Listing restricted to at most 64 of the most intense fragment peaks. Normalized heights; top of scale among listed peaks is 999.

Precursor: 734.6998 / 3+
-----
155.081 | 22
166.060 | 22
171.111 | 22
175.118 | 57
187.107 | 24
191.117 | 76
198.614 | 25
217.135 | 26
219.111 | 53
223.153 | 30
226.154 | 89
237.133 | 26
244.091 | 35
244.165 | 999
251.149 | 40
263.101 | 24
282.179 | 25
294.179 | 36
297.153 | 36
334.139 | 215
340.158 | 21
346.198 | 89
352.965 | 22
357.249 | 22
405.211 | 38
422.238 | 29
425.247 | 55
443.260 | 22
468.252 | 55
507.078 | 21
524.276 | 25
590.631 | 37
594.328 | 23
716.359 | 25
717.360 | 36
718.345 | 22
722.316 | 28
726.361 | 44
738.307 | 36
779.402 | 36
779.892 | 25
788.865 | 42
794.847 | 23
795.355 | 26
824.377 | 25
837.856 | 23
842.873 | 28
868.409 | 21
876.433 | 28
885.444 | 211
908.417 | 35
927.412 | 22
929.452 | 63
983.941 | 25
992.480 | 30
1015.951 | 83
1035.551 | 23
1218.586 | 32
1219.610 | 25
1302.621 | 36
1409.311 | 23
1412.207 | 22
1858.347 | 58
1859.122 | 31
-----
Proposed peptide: AFDVPDAEAREHPTVVPSHK [0.90]
Formula: C97H148N28O31 | Precursor error: -4.1 ppm | Bond coverage: 6 of 19 | From protein: Chloride channel CLIC-like protein 1 (CLCC1, Q96S66) | Protein positions: 444-463 | Observed mass: 2201.078 Da
Assigned peaks: 468.252: y4, 779.402: y14(2+), 885.444: y16(2+), 992.480: y18(2+), 219.111: b2, 334.139: b3, 718.345: b13(2+), 876.433: y16-H2O(2+), 191.117: a2

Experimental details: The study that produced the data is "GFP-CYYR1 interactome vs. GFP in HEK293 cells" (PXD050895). Material from Homo sapiens was analysed. Sample conditions: strain: HEK293; material: cell lysate; extract: GFP-Trap affinity pull-down. The enzyme used for digestion was trypsin. Run on Q Exactive HF-X, fragmented with HCD.